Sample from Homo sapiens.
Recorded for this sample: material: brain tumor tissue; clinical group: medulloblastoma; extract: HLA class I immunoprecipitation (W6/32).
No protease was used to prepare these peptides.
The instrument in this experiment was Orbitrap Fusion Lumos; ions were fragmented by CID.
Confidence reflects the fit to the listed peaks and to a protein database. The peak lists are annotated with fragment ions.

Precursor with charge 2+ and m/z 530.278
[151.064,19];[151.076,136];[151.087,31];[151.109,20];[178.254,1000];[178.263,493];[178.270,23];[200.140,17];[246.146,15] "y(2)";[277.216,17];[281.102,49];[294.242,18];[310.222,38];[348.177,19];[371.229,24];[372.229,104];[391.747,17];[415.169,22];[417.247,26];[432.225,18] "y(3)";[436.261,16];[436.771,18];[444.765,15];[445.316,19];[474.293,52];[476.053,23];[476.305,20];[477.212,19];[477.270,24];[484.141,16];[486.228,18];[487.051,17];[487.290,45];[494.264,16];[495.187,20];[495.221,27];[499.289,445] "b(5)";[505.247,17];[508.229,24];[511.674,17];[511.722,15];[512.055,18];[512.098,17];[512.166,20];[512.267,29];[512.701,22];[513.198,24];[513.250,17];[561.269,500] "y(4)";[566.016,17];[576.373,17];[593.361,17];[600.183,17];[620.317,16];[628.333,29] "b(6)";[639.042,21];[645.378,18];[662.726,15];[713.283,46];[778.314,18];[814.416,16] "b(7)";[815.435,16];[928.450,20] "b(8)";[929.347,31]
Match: TQVGIEWNL - 0.50